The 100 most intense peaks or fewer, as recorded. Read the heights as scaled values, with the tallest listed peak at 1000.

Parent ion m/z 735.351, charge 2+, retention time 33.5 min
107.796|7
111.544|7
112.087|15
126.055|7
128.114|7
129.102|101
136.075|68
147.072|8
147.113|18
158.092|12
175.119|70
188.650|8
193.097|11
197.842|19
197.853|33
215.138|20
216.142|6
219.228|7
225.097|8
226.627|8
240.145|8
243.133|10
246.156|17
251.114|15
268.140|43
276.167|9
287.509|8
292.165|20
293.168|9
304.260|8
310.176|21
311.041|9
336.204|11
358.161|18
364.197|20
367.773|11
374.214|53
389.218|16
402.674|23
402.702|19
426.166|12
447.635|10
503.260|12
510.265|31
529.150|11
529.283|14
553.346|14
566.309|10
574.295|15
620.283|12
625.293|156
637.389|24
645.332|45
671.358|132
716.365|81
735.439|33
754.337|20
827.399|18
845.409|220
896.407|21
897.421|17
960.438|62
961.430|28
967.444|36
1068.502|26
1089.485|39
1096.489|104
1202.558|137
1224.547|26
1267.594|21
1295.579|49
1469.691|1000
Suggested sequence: [Gln->pyro-Glu]-QRIEDEAAAEQAR, 0.99
Modifications: cyclisation to pyroglutamate on the N-terminus
Elemental formula: C59H96N20O24
Bonds covered: 11 of 12
Precursor neutral mass: 1468.687 Da
Peak annotations: 175.119 = y(1); 246.156 = y(2); 374.214 = y(3); 503.260 = y(4); 574.295 = y(5); 645.332 = y(6); 716.365 = y(7); 845.409 = y(8); 960.438 = y(9); 1089.485 = y(10); 1202.558 = y(11); 268.140 = b(2); 510.265 = b(4); 625.293 = b(5); 754.337 = b(6); 896.407 = b(8); 967.444 = b(9); 1096.489 = b(10); 1224.547 = b(11); 1295.579 = b(12); 158.092 = y(1)-NH3; 827.399 = y(8)-H2O; 251.114 = b(2)-NH3; 364.197 = b(3)-NH3; 240.145 = a(2); 1267.594 = a(12); 1469.691 = parent; 215.138 = internal-IE-CO; 243.133 = internal-IE; 358.161 = internal-IED; 112.087 = immonium R-NH3; 216.142 = internal-IE-CO 13C

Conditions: The sample was prepared from Schistosoma mansoni. Sample conditions: material: esophageal fragment of adult worm; time: adult, 45 days after mouse infection. Proteolytic enzyme: trypsin. What were the spectra measured on? Q Exactive HF.